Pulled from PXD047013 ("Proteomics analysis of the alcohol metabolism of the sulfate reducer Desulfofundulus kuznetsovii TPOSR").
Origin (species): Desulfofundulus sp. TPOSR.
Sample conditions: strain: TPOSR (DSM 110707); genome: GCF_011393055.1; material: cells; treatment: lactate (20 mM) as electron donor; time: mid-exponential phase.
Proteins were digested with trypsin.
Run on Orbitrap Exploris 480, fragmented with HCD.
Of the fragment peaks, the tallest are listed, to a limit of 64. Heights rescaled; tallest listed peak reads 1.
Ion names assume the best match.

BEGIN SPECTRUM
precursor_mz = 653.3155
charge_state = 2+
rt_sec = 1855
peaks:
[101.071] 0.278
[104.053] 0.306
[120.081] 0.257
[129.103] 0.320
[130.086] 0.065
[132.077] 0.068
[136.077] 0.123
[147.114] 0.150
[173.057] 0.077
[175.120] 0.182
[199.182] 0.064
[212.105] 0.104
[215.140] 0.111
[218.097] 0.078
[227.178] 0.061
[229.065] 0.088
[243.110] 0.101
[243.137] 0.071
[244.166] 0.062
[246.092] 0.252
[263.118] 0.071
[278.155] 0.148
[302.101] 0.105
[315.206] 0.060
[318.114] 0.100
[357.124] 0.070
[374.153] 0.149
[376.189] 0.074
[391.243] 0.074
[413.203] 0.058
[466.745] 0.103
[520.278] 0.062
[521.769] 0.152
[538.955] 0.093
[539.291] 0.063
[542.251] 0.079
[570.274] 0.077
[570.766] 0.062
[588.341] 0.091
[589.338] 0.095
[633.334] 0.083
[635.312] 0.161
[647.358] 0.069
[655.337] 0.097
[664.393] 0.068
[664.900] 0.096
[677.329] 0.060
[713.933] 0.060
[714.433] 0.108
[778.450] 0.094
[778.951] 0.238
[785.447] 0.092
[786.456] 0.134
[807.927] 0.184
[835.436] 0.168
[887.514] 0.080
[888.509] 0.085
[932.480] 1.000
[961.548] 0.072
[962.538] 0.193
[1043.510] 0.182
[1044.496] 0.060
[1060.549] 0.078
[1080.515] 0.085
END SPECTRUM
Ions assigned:
147.11  y1
278.16  y2
391.24  y3
520.28  y4
635.31  y5
835.44  y7
932.48  y8
466.75  y8++
1060.55  y9
246.09  b2
374.15  b3
129.10  y1-H2O
130.09  y1-NH3
1043.51  y9-NH3
521.77  y9-H2O++
229.07  b2-NH3
357.12  b3-NH3
218.10  a2
215.14  EL-CO internal
243.11  NQ internal
243.14  EL internal
542.25  PSLDE internal
655.34  PSLDEL internal
101.07  immonium Q
104.05  immonium M
ID: MNQPSLDELMK
Confidence: 99%
Also possible: none found
Chemical formula: C54H92N14O19S2 | Theoretical neutral mass: 1304.6105 Da | Precursor error: +4.6 ppm | Intensity explained: 53% | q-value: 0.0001 | Observed mass: 1304.616 Da